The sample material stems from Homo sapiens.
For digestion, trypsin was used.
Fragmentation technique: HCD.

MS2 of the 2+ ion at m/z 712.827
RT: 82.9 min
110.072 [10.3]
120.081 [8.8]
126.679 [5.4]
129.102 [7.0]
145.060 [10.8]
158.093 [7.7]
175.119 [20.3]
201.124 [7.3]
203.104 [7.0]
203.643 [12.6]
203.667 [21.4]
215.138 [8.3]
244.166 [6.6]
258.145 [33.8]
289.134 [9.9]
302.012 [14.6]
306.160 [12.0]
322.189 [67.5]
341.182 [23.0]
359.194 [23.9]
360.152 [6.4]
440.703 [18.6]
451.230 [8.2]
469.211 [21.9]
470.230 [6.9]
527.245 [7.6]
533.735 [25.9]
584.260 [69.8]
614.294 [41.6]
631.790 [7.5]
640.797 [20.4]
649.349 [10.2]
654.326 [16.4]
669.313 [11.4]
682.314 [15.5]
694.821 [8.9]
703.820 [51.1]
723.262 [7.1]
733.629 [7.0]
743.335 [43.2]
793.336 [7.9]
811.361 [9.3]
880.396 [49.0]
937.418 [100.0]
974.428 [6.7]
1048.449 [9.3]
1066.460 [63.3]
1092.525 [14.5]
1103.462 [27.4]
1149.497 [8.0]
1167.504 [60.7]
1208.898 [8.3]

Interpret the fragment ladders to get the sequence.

With m/z 712.827 and charge 2+, the precursor has a neutral mass of 1423.639 Da.

The y ions, taken from the C-terminus, build up from water plus a proton (19.018):
y1 175.119: +156.101 = R
y2 322.189: +147.070 = F
y3 451.230: +129.041 = E
y4 614.294: +163.064 = Y
y5 743.335: +129.041 = E
y6 880.396: +137.061 = H
y7 937.418: +57.022 = G
y8 1066.460: +129.042 = E
y9 1167.504: +101.044 = T
From the final y ion to the full peptide (MH+): 257.14 = a gap that could be E + K, or R + T

From the N-terminus, the b series, with one proton (1.007) as its origin:
b2 145.060: +144.053 = a gap that could be G + S
b3 258.145: +113.085 = L/I
b4 359.194: +101.049 = T
b(n) 682.314: +323.120 = a gap that could be H + W
b(n) 811.361: +129.047 = E
b(n) 974.428: +163.067 = Y
b(n) 1103.462: +129.034 = E
Whole peptide (MH+, less water) minus the last b ion: 303.17 = a gap that could be F + R

What the steps support is <gap 144.053>LTEGHEYEFR; they leave the rest open. L stands for leucine or isoleucine, which have the same mass.

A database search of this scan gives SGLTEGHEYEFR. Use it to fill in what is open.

SG accounts for the 144.053 gap (calc. 144.053).
The peptide's calculated mass is 1423.637 Da.

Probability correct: 0.99
Peak labels: y7+ 937.418 | y9++ 584.260 | y2+ 322.189 | y8+ 1066.460 | y9+ 1167.504 | precursor-H2O++ 703.820 | y6+ 880.396 | y5+ 743.335 | y4+ 614.294 | b3+ 258.145 | b10+ 1103.462 | y8++ 533.735 | b4+ 359.194 | b4-H2O+ 341.182 | y7++ 469.211 | y10++ 640.797 | y1+ 175.119 | y6++ 440.703 | a7+ 654.326 | b7+ 682.314 | y11++ 669.313 | b2+ 145.060 | Imm-H 110.072 | b8+ 811.361 | y8-H2O+ 1048.449 | Imm-F 120.081 | int LT 215.138 | y3+ 451.230 | y9-H2O+ 1149.497 | b8-H2O+ 793.336 | y1-NH3+ 158.093 | b6-H2O+ 527.245 | y10-H2O++ 631.790 | b5-H2O+ 470.230 | b9+ 974.428